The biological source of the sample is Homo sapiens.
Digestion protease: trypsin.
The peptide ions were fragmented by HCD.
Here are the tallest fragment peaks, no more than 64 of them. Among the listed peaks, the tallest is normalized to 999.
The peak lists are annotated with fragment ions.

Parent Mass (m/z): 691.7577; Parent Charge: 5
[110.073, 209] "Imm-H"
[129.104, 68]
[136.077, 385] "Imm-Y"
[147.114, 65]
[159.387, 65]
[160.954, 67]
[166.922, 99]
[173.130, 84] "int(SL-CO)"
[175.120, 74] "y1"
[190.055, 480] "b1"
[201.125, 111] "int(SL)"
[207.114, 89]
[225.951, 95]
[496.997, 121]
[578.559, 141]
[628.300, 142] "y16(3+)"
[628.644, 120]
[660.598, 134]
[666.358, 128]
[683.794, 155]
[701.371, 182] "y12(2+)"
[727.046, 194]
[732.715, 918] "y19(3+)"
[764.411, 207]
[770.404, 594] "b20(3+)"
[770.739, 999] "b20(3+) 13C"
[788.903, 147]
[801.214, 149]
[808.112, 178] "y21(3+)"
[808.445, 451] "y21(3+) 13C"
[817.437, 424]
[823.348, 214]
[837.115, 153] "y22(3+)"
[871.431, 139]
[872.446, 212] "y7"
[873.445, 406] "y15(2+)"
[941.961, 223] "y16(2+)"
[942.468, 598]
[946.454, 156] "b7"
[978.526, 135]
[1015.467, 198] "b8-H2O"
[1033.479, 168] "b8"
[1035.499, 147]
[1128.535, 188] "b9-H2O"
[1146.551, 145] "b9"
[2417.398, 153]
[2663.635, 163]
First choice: [+42.0106]-M[+15.9949]LLHTEYSLLSLLHTQDGVVHHHGLFQDR
Chance of being right: 90%
Theoretical neutral mass: 3453.7252 Da | Share of listed intensity explained: 62% | Bonds covered: 11 of 28 | Organism: Homo sapiens